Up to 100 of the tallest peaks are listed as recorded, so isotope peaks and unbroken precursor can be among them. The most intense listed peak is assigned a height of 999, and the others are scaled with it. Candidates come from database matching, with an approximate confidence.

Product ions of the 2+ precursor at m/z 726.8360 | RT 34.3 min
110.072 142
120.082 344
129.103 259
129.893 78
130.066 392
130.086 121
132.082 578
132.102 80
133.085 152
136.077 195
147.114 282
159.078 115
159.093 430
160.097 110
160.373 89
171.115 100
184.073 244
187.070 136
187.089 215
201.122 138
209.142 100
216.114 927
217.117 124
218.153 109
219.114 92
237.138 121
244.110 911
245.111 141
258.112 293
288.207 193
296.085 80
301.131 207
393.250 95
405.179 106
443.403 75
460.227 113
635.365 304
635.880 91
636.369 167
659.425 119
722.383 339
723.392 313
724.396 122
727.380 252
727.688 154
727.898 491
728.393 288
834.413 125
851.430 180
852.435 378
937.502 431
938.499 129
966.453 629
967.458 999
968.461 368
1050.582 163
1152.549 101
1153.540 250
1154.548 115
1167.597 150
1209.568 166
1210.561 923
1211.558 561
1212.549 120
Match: GWGWDESGNAFVK [very strong, 99%]
Calculated monoisotopic mass: 1451.6470 Da
Mass error: +7.2 ppm
Bonds covered: 8 of 12
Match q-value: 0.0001
Source protein: Flagellar assembly protein T C-terminal domain-containing protein (C3Y92_02575, A0A4P6HGC6)
Residues: 196-208
Neutral mass: 1451.657 Da
Residues whose order the peaks leave open: G1-W2, G8-A10, F11-V12
Peak annotations:
  147.114 y1+
  393.250 y3+
  635.365 y6+
  722.383 y7+
  851.430 y8+
  966.453 y9+
  1152.549 y10+
  1209.568 y11+
  244.110 b2+
  301.131 b3+
  129.103 y1-H2O+
  130.086 y1-NH3+
  834.413 y8-NH3+
  216.114 a2+
  120.082 imm(F)
  159.093 imm(W)
  160.097 imm(W) iso1
  217.117 a2+ iso1
  245.111 b2+ iso1
  636.369 y6+ iso1
  723.392 y7+ iso1
  724.396 y7+ iso2

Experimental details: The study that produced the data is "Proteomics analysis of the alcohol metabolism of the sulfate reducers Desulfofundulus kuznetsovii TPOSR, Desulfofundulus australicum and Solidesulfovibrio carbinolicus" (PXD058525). Conditions of this sample: material: cells; genotype: wild type; treatment: electron donor: methanol; dose: 20 mM; medium: sulfate basal medium with cobalt and vitamin B12; time: mid-exponential phase. Digestion: trypsin. Note that the data were acquired on Orbitrap Exploris 480 with HCD fragmentation.